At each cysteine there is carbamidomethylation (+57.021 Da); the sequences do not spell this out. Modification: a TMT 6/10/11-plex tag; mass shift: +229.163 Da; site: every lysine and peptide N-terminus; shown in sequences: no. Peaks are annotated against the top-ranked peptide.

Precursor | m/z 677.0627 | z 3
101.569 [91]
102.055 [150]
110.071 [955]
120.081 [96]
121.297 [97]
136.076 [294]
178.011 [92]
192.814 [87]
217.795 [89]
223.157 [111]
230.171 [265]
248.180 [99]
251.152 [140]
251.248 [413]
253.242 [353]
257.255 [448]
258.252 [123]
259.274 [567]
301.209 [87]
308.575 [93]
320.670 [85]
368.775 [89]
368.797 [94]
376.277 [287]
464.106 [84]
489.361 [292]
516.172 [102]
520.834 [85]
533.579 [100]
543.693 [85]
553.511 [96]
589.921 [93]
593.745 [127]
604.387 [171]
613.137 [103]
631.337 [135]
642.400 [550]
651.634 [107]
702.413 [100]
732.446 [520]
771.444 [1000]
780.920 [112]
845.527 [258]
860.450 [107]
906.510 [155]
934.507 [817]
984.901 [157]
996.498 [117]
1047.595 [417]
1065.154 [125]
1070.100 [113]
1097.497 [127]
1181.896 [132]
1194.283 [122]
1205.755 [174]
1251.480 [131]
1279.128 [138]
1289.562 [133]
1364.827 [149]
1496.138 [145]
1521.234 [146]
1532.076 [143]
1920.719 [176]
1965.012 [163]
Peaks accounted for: y1 +K at 376.277; y2 +I at 489.361; y3 +D at 604.387; y4 +Q at 732.446; y5 +L at 845.527; b1 +A at 301.209; b4 +ILD at 642.400; b5 +E at 771.444; b6 +Y at 934.507; b7 +L at 1047.595; a6 at 906.510; internal LH-CO at 223.157; internal LH at 251.152; immonium E at 102.055; immonium H at 110.071; immonium Y at 136.076; whole tag at 230.171
Peptide call: AILDEYLHLQDIK [confident, 99%]
Chemical formula: C88[13C]8H155N19[15N]2O26; Calculated monoisotopic mass: 2028.1661 Da; Mass error: +0.1 ppm; Intensity explained: 49%; Measured neutral mass: 2028.166 Da; Residues the ladder does not order: I2-D4

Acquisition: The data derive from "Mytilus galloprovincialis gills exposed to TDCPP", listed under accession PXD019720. Material from Mytilus galloprovincialis was analysed. Mediterranean mussels were exposed for 7 and 28 days to seawater (control), an acetone solvent control, or 10 µg/L of the flame retardant TDCPP, and their gill proteomes were compared. Gill protein pools from the six treatments were labelled with TMT 6-plex, with one pool per treatment in each of three multiplexed experiments. Each experiment was split into eight high-pH reversed-phase fractions. The sample: run type: fraction series; material: gills; mixed conditions: control, solvent control (acetone) and TDCPP 10 µg/L at 7 and 28 days; extract: high pH reversed-phase peptide fraction; fraction: fraction 5. The proteins had been digested by trypsin. Mass spectrometer: LTQ Orbitrap Elite.